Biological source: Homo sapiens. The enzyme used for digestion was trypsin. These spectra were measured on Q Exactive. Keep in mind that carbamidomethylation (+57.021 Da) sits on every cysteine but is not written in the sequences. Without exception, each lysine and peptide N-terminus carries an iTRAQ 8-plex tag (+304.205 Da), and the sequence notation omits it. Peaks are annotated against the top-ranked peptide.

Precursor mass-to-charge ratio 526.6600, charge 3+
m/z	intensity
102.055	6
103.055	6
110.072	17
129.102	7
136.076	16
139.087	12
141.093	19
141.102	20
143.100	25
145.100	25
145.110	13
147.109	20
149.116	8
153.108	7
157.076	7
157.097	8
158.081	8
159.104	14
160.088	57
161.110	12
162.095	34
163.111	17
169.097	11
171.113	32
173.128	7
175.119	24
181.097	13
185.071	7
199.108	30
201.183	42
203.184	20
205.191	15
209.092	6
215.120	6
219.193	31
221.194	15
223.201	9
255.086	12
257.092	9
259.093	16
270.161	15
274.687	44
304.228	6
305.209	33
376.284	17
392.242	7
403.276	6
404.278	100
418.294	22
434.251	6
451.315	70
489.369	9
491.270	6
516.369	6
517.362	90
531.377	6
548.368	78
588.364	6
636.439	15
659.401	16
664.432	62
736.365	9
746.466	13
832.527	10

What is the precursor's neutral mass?
1576.958 Da, the result of (m/z minus 1.00728) times 3.

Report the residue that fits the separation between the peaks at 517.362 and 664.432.
The distance between the peaks is 147.070, which fits the residue mass of phenylalanine (F), 147.068.

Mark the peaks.
451.315	y1
548.368	y2
274.687	y2++
746.466	y4
392.242	y8+++
404.278	b1
517.362	b2
664.432	b3
376.284	a1
489.369	a2
636.439	a3
305.209	cleaved tag

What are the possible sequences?
VIFPAPTPK
Confidence in the match: highly likely, 90%